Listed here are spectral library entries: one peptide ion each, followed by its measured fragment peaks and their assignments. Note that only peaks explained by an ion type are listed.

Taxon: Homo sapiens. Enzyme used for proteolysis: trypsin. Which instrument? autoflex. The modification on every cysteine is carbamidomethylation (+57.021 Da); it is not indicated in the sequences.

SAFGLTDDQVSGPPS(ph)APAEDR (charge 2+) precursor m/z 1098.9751
363.166 213 b4
448.258 193 a5
458.241 100 b5-H2O
476.250 192 b5
559.283 117 b6-H2O
570.246 88 y5-NH3
577.296 203 b6
587.275 999 y5
658.312 194 y6
789.337 119 b8-H2O
812.363 94 y16-H3PO4²⁺
824.380 436 y8-H3PO4
921.439 469 y9-H3PO4
935.408 264 b9
978.465 340 y10-H3PO4
1016.464 178 b10-H2O
1019.416 670 y9
1034.479 321 b10
1065.489 492 y11-H3PO4
1076.433 298 y10
1163.472 476 y11
1164.561 262 y12-H3PO4
1178.532 106 b12
1262.546 101 y12
Certainty: very high

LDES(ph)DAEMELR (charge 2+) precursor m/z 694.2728
358.162 109 b3
417.239 180 y3
531.233 137 y9-H3PO4²⁺
542.216 79 b5-H3PO4
548.285 703 y4
580.221 213 y9²⁺
588.740 158 y10-H3PO4²⁺
589.244 189 y10-H3PO4²⁺ iso1
613.243 78 b6-H3PO4
645.283 999 precursor-H3PO4²⁺
659.327 89 y5-H2O
677.326 519 y5
685.264 157 precursor-H2O²⁺
748.364 699 y6
863.392 258 y7
873.333 79 b8-H3PO4
932.411 307 y8-H3PO4
1030.385 230 y8
1061.453 296 y9-H3PO4
1159.438 90 y9
1176.483 146 y10-H3PO4
1274.462 89 y10
Certainty: very high

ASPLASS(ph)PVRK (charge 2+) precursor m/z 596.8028
211.144 81 int(PL)
341.214 62 a4
351.197 61 b4-H2O
369.209 141 b4
440.249 128 b5
468.782 275 y9-H3PO4²⁺
499.331 200 y4
508.767 76 y9-H2O²⁺
517.771 999 y9²⁺
523.760 60 b10²⁺
527.283 71 b6
547.820 172 precursor-H3PO4²⁺
561.283 172 y10²⁺
568.356 63 y5-H3PO4
587.802 110 precursor-H2O²⁺
588.297 63 precursor-NH3²⁺
648.318 62 y5-H2O
655.381 225 y6-H3PO4
666.334 121 y5
694.276 55 b7
726.423 421 y7-H3PO4
753.359 393 y6
806.388 81 y7-H2O
824.398 517 y7
839.509 223 y8-H3PO4
936.561 77 y9-H3PO4
937.483 140 y8
1034.534 296 y9
Certainty: very high

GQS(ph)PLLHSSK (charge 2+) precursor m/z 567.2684
186.086 65 b2
321.174 100 y3
353.081 230 b3
425.744 306 y8-H3PO4²⁺
458.238 493 y4
518.277 261 precursor-H3PO4²⁺
548.318 95 int(PLLHS)
571.314 257 y5
578.336 60 b6-H3PO4
684.394 70 y6
763.443 190 y7-H2O
781.453 999 y7
850.477 142 y8-H3PO4
948.451 155 y8
Certainty: very high